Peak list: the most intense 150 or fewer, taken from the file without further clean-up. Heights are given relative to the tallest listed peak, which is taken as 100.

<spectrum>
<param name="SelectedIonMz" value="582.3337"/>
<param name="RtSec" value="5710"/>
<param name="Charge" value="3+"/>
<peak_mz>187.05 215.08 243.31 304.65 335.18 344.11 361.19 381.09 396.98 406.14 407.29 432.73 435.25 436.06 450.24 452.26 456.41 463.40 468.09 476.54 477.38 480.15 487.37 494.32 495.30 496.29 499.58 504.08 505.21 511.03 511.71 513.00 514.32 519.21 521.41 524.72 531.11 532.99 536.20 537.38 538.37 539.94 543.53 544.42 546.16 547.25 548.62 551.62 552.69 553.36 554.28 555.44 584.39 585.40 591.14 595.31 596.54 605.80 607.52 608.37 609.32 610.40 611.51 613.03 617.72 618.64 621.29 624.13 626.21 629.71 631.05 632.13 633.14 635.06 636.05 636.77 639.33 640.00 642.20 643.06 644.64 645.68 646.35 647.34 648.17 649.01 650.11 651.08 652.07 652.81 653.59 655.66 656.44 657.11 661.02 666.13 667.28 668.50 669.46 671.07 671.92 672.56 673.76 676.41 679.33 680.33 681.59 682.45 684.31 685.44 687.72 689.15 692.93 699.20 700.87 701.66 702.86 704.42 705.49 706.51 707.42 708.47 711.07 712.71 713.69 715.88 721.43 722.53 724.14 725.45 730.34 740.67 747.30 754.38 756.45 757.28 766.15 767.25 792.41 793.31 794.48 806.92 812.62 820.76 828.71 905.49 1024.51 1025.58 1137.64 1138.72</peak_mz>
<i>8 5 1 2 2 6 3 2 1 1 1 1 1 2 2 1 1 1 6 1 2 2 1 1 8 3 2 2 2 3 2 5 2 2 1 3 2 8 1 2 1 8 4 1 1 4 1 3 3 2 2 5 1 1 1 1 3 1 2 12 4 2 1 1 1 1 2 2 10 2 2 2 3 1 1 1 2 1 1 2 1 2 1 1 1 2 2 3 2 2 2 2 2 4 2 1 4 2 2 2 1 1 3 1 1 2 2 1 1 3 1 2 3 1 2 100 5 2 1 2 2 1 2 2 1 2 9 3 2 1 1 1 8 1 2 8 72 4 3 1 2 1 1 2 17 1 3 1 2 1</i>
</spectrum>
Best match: DVEPLLSKAAILNKYA (0.99)
Modifications: none
Calculated monoisotopic mass: 1743.9771 Da
Mass error: +1.3 ppm
Intensity explained: 55%
Cleavages seen: 10 of 15
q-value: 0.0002
Protein: Glutamine synthetase (gln1, Q09179)
Location: 5-20
Species: Schizosaccharomyces pombe
Observed mass: 1743.979 Da
Order taken from the database: D1-V2, P4-L5, S7-A9, N13-K14
Fragment assignments:
- y13^2, 701.66
- y14^2, 766.15
- b15^2, 828.71
- y5, 608.37
- b12^2, 626.21
- y6, 721.43
- a2, 187.05
- y14-18^2 or y14-17^2, 757.28
- b14^2, 747.30
- y10^2, 539.94
- y4, 495.30
- b3, 344.11
- b2, 215.08
- b6, 667.28
- y5 iso1, 609.32
- y6 iso1, 722.53
- b10, 1024.51
- y11^2, 596.54
- y7, 792.41
- y6^2, 361.19
- b10 iso1, 1025.58
- y7 iso1, 793.31

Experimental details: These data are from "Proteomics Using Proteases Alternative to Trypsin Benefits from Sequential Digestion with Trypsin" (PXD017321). Sample: Schizosaccharomyces pombe OY26. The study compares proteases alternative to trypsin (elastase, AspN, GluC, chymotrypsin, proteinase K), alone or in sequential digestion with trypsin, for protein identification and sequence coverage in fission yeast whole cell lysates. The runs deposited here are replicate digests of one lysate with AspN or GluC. Recorded for this sample: strain: oy26; material: whole cell lysate; extract: in-gel digest with AspN. The digestion used Asp-N. Spectra were recorded on LTQ Orbitrap Elite using CID fragmentation. Expect fragment mass errors of up to 0.5 m/z.